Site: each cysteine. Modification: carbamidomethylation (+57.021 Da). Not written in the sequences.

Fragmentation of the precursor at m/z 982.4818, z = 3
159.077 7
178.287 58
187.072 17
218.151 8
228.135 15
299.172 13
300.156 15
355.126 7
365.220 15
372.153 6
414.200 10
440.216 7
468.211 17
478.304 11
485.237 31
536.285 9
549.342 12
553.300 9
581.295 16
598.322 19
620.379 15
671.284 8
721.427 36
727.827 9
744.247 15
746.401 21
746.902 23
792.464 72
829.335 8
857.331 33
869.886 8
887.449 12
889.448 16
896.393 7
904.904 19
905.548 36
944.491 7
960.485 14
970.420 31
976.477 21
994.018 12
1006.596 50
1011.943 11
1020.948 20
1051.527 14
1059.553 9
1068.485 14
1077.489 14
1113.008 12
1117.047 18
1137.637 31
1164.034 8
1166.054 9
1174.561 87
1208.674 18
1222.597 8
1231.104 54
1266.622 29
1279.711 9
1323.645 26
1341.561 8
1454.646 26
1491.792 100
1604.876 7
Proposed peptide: GELNAIDMDMNHIPDAAMTIATAALFAK
Estimated confidence: 99%
Also possible: none close
PTMs: none; Intensity explained: 83%; Bond coverage: 22 of 27; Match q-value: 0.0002; Organism: Escherichia coli
Annotated peaks: {"a2": 159.08, "b2": 187.07, "y2": 218.15, "int. LN": 228.14, "int. LNA": 299.17, "b3": 300.16, "y3": 365.22, "b4": 414.20, "b5-NH3": 468.21, "y4": 478.30, "b5": 485.24, "y5": 549.34, "b6-NH3": 581.30, "b6": 598.32, "y6": 620.38, "b12 2+": 671.28, "y7": 721.43, "b13 2+": 727.83, "y15 2+": 746.40, "y15 2+ isotope": 746.90, "y8": 792.46, "b17-NH3 2+": 896.39, "b17 2+": 904.90, "y9": 905.55, "b18 2+": 970.42, "parent-H2O 3+": 976.48, "y19 2+": 994.02, "y10": 1006.60, "b19-H2O 2+": 1011.94, "b19 2+": 1020.95, "y20 2+": 1051.53, "b20-H2O 2+": 1068.49, "b20 2+": 1077.49, "b21 2+": 1113.01, "y21 2+": 1117.05, "y11": 1137.64, "y22-NH3 2+": 1166.05, "y22 2+": 1174.56, "y12": 1208.67, "y23-NH3 2+": 1222.60, "y23 2+": 1231.10, "y24 2+": 1266.62, "y13": 1279.71, "y25 2+": 1323.65, "b12": 1341.56, "b13": 1454.65, "y15": 1491.79, "y16": 1604.88}

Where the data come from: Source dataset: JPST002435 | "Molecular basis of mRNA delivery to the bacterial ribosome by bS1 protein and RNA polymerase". Species of origin: Escherichia coli. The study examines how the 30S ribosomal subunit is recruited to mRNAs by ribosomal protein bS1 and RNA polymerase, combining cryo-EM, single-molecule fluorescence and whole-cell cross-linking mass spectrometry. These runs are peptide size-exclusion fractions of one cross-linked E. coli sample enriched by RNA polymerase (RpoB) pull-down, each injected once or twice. Sample conditions: fraction: peptide SEC fraction 6. Digestion protease: trypsin. Instrument used: Orbitrap Fusion Lumos. Fragmentation used: HCD.